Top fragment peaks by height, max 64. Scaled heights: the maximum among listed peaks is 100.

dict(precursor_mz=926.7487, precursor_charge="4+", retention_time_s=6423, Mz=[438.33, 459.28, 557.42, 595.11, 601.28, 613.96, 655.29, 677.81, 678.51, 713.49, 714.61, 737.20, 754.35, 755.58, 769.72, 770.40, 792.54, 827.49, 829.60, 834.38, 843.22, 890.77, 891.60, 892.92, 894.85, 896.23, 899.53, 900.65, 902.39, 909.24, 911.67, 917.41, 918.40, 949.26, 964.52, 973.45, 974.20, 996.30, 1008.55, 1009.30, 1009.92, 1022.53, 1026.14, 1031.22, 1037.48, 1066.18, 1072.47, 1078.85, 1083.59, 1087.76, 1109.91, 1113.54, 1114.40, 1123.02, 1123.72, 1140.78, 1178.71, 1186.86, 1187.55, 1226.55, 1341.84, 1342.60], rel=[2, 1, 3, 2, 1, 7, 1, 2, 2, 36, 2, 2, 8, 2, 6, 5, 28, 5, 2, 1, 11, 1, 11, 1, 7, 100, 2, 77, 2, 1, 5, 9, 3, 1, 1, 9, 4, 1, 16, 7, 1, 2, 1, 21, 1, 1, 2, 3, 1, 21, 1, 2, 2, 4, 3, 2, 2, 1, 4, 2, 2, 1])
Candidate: (tmt)-LQALVYPVLQALDFNTPSYQQSM(cam)NTPILPR, unlikely
Neutral mass: 3702.966 Da
Annotation:
b11^2 713.49
b5 754.35
y7-18 792.54
b6-17 900.65
b6 917.41
b6 iso1 918.40
b16^2 1008.55
b8 1113.54
b8 iso1 1114.40
y11 1341.84

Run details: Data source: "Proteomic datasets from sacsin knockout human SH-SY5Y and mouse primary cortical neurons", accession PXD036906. Sample source (organism): Mus musculus. Digestion of the proteins employed trypsin. Peptide fragmentation: CID. Fragments were measured at unit resolution, so match them within 0.5 m/z.